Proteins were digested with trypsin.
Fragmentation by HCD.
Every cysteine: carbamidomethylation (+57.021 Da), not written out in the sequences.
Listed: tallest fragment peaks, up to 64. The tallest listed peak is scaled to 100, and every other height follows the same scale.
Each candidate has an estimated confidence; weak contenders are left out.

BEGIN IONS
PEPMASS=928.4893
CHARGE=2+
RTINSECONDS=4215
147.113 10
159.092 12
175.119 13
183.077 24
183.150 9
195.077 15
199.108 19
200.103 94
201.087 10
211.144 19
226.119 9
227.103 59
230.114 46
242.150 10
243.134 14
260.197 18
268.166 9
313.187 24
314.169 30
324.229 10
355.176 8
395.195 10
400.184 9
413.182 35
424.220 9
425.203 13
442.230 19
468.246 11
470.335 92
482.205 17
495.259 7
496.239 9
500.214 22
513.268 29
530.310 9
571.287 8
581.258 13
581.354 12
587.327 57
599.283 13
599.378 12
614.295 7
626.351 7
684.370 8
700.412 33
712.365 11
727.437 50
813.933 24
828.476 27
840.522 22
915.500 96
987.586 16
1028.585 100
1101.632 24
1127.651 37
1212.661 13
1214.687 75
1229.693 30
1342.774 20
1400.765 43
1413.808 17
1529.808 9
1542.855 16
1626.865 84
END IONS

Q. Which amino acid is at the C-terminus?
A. Arginine, i.e. R.

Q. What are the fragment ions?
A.
159.092 immonium W
175.119 y1
199.108 internal PE-CO
226.119 internal QP
227.103 internal PE
230.114 b2
242.150 internal QI
413.182 internal PEW
500.214 internal PEWS
530.310 y4
587.327 y5
599.283 internal PEWSV
700.412 y6
712.365 internal PEWSVL
813.933 y14++
828.476 y7
915.500 y8
1028.585 y9
1127.651 y10
1214.687 y11
1400.765 y12
1529.808 y13
1626.865 y14

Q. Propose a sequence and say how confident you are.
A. TQPEWSVLSQIGNQLR
Chance of being right: 99%

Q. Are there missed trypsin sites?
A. Count: 0.